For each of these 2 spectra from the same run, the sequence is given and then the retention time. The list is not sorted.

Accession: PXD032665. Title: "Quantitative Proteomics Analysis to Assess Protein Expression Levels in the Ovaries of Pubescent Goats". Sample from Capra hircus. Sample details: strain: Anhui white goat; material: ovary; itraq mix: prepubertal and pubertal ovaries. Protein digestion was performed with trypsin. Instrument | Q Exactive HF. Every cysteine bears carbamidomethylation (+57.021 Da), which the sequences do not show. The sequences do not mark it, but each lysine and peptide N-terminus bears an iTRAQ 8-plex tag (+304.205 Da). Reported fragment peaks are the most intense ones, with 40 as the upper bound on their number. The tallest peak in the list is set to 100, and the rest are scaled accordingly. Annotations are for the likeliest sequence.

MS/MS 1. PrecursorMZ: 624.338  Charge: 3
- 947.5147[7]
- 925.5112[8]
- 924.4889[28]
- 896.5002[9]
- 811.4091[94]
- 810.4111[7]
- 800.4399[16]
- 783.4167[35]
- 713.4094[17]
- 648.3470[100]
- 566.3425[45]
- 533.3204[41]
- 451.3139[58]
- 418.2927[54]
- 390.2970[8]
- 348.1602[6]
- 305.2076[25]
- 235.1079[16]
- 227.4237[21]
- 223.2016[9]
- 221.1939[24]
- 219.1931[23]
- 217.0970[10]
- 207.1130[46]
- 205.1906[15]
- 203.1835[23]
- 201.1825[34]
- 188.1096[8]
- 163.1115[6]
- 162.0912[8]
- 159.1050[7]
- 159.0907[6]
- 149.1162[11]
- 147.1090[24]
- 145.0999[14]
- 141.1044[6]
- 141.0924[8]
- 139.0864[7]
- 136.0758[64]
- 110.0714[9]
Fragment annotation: 451.31 y_1; 566.34 y_2; 713.41 y_3; 800.44 y_4; 947.51 y_5; 418.29 b_1; 533.32 b_2; 648.35 b_3; 811.41 b_4; 924.49 b_5; 783.42 y_4-NH3; 390.30 a_1; 896.50 a_5; 207.11 FS-CO internal; 217.10 FS-H2O internal; 235.11 FS internal; 136.08 Y immonium
Top hit: LN[Deamidated]DYIFSFDK, 0.99
tR = 53.3 min

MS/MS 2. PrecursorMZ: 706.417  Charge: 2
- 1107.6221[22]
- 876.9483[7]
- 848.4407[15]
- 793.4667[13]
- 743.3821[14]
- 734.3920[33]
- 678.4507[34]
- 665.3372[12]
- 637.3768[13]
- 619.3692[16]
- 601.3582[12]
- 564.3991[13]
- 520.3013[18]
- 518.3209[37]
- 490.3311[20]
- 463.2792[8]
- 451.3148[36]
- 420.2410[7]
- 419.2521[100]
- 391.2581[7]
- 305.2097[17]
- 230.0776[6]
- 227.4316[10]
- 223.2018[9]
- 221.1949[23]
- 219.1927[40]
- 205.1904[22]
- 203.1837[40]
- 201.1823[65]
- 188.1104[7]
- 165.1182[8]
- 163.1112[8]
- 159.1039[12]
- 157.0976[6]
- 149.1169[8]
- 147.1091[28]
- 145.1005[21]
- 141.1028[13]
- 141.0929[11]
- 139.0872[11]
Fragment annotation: 451.31 y_1; 564.40 y_2; 793.47 y_4; 419.25 b_1; 518.32 b_2; 619.37 b_3; 734.39 b_4; 848.44 b_5; 601.36 b_3-H2O; 391.26 a_1; 490.33 a_2; 230.08 N[Deamidated]N internal; 305.21 whole tag
Top hit: NVTN[Deamidated]NLK, 0.98
tR = 26.2 min